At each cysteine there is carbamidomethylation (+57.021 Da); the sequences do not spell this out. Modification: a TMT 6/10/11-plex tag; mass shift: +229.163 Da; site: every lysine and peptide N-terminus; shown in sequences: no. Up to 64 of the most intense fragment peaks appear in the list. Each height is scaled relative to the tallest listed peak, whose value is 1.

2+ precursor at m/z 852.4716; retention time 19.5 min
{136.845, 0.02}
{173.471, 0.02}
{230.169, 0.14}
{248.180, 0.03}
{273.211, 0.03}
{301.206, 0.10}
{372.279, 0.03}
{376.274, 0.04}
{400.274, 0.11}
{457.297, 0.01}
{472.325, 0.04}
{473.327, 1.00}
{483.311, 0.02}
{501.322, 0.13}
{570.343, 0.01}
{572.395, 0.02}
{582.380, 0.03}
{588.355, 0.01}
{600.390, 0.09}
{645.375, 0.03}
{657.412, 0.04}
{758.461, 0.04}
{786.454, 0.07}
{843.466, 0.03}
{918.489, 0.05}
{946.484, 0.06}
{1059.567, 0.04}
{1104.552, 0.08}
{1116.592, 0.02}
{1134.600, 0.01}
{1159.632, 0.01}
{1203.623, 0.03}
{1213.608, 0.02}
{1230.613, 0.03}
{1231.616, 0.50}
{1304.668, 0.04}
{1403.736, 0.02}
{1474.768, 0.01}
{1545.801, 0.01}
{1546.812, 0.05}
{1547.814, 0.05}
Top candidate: AVTVGECLGDPK, 99%
Molecular formula: C68[13C]8H128N16[15N]2O23S
Monoisotopic mass: 1702.9330 Da
Precursor mass error: -2.5 ppm
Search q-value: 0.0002
Protein's organism: Chaetomium thermophilum
Precursor neutral mass: 1702.929 Da
Order not shown by the fragments: none
Peak annotations: 230.169 (whole tag), 273.211 (a(1)+), 301.206 (b(1)+), 372.279 (a(2)+), 376.274 (y(1)+), 400.274 (b(2)+), 473.327 (y(2)+), 483.311 (b(3)-H2O+), 501.322 (b(3)+), 570.343 (y(3)-H2O+), 572.395 (a(4)+), 582.380 (b(4)-H2O+), 588.355 (y(3)+), 600.390 (b(4)+), 645.375 (y(4)+), 657.412 (b(5)+), 758.461 (y(5)+), 786.454 (b(6)+), 843.466 (precursor-H2O++), 918.489 (y(6)+), 946.484 (b(7)+), 1059.567 (b(8)+), 1104.552 (y(8)+), 1116.592 (b(9)+), 1203.623 (y(9)+), 1213.608 (b(10)-H2O+), 1231.616 (b(10)+), 1304.668 (y(10)+), 1403.736 (y(11)+)

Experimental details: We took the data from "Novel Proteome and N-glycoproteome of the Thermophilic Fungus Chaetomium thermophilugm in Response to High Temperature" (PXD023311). Derived from Thermochaetoides thermophila. The protease used was trypsin. The instrument was Q Exactive Plus, and the fragmentation method was HCD.